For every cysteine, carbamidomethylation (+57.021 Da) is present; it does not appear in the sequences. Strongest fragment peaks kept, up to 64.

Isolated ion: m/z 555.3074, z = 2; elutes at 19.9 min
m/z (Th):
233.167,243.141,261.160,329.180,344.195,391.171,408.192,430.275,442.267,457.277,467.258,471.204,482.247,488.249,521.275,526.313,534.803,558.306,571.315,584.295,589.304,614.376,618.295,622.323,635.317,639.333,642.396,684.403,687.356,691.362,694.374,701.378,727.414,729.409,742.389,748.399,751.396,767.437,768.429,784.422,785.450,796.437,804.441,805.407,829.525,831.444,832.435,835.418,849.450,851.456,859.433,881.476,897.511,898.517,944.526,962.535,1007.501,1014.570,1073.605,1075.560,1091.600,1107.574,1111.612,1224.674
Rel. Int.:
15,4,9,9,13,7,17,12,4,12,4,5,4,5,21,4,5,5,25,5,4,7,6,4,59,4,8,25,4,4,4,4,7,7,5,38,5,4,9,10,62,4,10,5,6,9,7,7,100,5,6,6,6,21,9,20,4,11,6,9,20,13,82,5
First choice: FLTLNIM(ox)NK
Probability: 99%
Elemental formula: C50H84N12O14S; Theoretical neutral mass: 1108.5951 Da; Explained intensity: 52%; Species: Mus musculus; Neutral mass: 1108.600 Da; Order not shown by the fragments: N8-K9
Peaks accounted for: 849.450 (b7) | 785.450 (y7-CH4SO) | 635.317 (y5) | 748.399 (y6) | 684.403 (b6-H2O) | 521.275 (y4) | 962.535 (y8) | 408.192 (y3) | 233.167 (a2) | 344.195 (b3-H2O) | 457.277 (b4-H2O) | 831.444 (b7-H2O) | 329.180 (int(TLN)) | 261.160 (b2) | 944.526 (y8-H2O) | 832.435 (b7-NH3) | 618.295 (y5-NH3) | 442.267 (int(LTLN))

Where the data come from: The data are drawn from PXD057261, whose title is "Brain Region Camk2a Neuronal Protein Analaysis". The material is from Mus musculus. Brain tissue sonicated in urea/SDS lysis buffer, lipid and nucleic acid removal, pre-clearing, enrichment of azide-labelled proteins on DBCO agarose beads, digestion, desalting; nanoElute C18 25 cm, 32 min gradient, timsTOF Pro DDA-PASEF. Experimental condition: extract: BONCAT-labelled protein enrichment (DBCO beads). enzyme=trypsin. What were the spectra measured on? timsTOF Pro.